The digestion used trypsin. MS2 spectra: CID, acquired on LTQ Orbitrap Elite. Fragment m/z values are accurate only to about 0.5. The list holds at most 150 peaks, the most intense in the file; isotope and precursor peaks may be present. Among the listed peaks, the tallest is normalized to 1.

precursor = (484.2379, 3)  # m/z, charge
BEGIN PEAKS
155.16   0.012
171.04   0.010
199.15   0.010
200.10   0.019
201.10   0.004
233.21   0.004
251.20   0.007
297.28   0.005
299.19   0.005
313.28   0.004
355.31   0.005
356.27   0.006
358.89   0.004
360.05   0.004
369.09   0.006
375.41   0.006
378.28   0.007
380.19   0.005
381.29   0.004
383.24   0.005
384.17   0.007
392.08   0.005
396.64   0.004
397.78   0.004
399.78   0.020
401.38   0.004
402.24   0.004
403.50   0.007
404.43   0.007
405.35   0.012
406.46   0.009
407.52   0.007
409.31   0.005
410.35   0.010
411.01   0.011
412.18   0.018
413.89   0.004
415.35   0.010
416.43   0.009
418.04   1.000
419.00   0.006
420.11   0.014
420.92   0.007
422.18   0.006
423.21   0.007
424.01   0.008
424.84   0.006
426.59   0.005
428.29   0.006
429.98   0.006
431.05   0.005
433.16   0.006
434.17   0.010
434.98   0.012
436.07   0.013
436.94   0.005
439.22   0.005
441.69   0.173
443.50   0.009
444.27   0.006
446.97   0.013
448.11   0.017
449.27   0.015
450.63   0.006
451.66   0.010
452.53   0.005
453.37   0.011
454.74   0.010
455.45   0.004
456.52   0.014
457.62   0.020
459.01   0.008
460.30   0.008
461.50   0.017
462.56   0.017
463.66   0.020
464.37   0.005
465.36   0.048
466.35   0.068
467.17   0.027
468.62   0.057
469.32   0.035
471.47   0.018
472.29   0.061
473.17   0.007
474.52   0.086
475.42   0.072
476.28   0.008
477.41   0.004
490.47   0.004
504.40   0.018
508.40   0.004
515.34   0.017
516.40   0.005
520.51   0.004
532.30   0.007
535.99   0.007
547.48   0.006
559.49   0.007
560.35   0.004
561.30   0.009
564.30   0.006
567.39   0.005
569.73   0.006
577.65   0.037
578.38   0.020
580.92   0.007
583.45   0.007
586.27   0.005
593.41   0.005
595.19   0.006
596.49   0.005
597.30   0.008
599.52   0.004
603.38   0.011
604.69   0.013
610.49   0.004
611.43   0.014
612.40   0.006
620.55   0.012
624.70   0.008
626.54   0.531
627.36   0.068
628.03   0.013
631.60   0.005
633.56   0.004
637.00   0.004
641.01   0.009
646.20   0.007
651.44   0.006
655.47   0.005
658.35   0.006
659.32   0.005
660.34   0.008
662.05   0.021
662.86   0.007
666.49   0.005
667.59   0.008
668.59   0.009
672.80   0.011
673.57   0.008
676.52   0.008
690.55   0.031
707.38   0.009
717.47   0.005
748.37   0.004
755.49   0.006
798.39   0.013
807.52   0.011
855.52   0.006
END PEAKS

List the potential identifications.
AGAPFAPGANPMHGR
Confidence: 0.98

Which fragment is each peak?
y12³⁺: 418.04
y13³⁺: 441.69
y9²⁺: 468.62
y11²⁺: 577.65
y12²⁺: 626.54
y13²⁺: 662.05
y14²⁺: 690.55